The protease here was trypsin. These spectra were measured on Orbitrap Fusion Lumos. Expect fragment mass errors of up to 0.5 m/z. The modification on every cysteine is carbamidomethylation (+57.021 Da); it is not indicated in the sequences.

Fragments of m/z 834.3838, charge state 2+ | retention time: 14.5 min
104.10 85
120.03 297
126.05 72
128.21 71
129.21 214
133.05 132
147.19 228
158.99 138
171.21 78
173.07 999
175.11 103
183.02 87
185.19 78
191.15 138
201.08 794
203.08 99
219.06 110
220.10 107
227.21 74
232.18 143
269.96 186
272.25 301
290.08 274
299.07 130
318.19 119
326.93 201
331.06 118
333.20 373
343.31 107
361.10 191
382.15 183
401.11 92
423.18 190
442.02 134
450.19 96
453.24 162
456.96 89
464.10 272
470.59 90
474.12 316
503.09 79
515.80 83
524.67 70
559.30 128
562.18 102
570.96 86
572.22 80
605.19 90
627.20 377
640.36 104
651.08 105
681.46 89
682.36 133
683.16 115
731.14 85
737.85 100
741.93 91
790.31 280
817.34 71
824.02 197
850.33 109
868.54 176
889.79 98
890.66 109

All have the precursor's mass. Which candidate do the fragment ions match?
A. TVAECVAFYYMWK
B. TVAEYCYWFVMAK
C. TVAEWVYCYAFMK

Candidate A, TVAECVAFYYMWK. Matches among the b and y ions: 9 for A, 4 for B and 4 for C.

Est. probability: 0.99
What each peak is:
147.19 y1
333.20 y2
464.10 y3
627.20 y4
790.31 y5
201.08 b2
272.25 b3
401.11 b4
731.14 b7
183.02 b2-H2O
173.07 a2
104.10 immonium M
120.03 immonium F
158.99 immonium W